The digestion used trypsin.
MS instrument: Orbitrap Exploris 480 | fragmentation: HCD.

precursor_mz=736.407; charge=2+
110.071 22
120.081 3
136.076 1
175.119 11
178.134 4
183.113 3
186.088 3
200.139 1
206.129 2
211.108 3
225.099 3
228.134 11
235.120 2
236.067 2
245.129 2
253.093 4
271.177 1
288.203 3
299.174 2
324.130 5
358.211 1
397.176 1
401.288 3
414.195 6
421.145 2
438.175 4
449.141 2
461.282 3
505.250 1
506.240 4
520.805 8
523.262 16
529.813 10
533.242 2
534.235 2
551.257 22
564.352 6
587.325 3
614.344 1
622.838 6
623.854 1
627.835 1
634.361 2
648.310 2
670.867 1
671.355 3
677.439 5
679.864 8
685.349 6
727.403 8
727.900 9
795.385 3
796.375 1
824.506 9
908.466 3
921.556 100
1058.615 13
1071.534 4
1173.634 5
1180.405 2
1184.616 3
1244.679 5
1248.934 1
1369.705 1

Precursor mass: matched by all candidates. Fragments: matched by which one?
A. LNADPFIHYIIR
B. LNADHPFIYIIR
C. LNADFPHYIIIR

The answer is B, LNADHPFIYIIR. Matching the b and y ions to the spectrum gives 17 for A, 24 for B and 17 for C.

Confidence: 99%
Fragment annotation: 175.119 -> y1, 288.203 -> y2, 401.288 -> y3, 564.352 -> y4, 677.439 -> y5, 824.506 -> y6, 921.556 -> y7, 461.282 -> y7^2, 1058.615 -> y8, 529.813 -> y8^2, 1173.634 -> y9, 587.325 -> y9^2, 1244.679 -> y10, 622.838 -> y10^2, 679.864 -> y11^2, 228.134 -> b2, 299.174 -> b3, 414.195 -> b4, 551.257 -> b5, 648.310 -> b6, 795.385 -> b7, 908.466 -> b8, 1071.534 -> b9, 1184.616 -> b10, 670.867 -> y11-H2O^2, 671.355 -> y11-NH3^2, 211.108 -> b2-NH3, 397.176 -> b4-NH3, 533.242 -> b5-H2O, 534.235 -> b5-NH3, 200.139 -> a2, 271.177 -> a3, 523.262 -> a5, 727.403 -> parent-H2O^2, 727.900 -> parent-NH3^2, 186.088 -> NA internal, 225.099 -> DH-CO internal, 235.120 -> HP internal, 245.129 -> PF internal, 253.093 -> DH internal, 324.130 -> ADH internal, 358.211 -> PFI internal, 438.175 -> NADH internal, 634.361 -> PFIYI internal, 110.071 -> imm H, 120.081 -> imm F, 136.076 -> imm Y